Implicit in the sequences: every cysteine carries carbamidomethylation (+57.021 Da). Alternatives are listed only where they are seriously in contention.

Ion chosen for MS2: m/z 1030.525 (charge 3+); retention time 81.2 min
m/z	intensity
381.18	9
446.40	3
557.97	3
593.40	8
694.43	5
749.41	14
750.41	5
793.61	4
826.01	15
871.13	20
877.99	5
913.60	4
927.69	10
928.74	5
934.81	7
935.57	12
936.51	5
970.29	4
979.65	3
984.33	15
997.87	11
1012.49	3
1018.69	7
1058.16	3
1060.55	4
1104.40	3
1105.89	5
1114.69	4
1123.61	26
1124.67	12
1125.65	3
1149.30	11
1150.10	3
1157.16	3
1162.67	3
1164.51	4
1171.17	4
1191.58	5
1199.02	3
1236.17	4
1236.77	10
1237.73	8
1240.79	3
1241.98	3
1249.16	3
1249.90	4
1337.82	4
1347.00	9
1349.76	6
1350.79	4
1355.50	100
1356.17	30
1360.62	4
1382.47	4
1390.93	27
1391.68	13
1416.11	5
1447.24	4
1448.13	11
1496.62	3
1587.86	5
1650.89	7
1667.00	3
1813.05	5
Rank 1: VPLAPSEVSPHYFSNDLLSTWGVFGELK, near certain
Modifications: none
Molecular formula: C145H213N33O42
Theoretical neutral mass: 3088.5546 Da
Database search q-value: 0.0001
Protein match: Uncharacterized protein (Tb10.70.3790, Q38BN8)
Order not shown by the fragments: P5-E7, S9-H11, F13-D16, S19-T20, G22-V23, G25-K28
Peak labels:
381.18	9	b4
446.40	3	y4
557.97	3	b11(2+)
593.40	8	y5
694.43	5	b7
749.41	14	y7
750.41	5	y7 M+1
793.61	4	unassigned
826.01	15	unassigned
871.13	20	b16(2+)
877.99	5	unassigned
913.60	4	unassigned
927.69	10	b17(2+) or y25(3+)
928.74	5	unassigned
934.81	7	unassigned
935.57	12	y8
936.51	5	y8 M+1
970.29	4	unassigned
979.65	3	y17-H2O(2+)
984.33	15	b18(2+)
997.87	11	y27(3+)
1012.49	3	unassigned
1018.69	7	unassigned
1058.16	3	unassigned
1060.55	4	unassigned
1104.40	3	unassigned
1105.89	5	unassigned
1114.69	4	b11
1123.61	26	y10
1124.67	12	y10 M+1
1125.65	3	unassigned
1149.30	11	y20(2+)
1150.10	3	unassigned
1157.16	3	unassigned
1162.67	3	unassigned
1164.51	4	unassigned
1171.17	4	b21(2+)
1191.58	5	unassigned
1199.02	3	unassigned
1236.17	4	unassigned
1236.77	10	y11
1237.73	8	y11 M+1
1240.79	3	unassigned
1241.98	3	unassigned
1249.16	3	b23(2+)
1249.90	4	unassigned
1337.82	4	unassigned
1347.00	9	unassigned
1349.76	6	y12
1350.79	4	y12 M+1
1355.50	100	y24(2+)
1356.17	30	unassigned
1360.62	4	unassigned
1382.47	4	unassigned
1390.93	27	y25(2+)
1391.68	13	unassigned
1416.11	5	unassigned
1447.24	4	y26(2+)
1448.13	11	unassigned
1496.62	3	unassigned
1587.86	5	unassigned
1650.89	7	unassigned
1667.00	3	unassigned
1813.05	5	y16

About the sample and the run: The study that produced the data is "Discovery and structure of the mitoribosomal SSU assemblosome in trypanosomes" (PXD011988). Sample source (organism): Trypanosoma brucei brucei TREU927. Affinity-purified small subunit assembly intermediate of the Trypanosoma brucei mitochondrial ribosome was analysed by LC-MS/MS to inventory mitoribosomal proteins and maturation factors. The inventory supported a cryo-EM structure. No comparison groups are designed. Reduction (TCEP), alkylation (iodoacetamide), Lys-C and trypsin digestion, Sep-Pak tC18 cleanup; LC-MS/MS on LTQ Orbitrap Elite, 120,000 resolution MS1, ion trap fragmentation. The sample: strain: TREU927; material: affinity-purified mitoribosomal small subunit assembly intermediate. Proteins were subjected to digestion with trypsin. MS instrument: LTQ Orbitrap Elite. Low-resolution MS/MS; allow 0.5 m/z on fragment masses.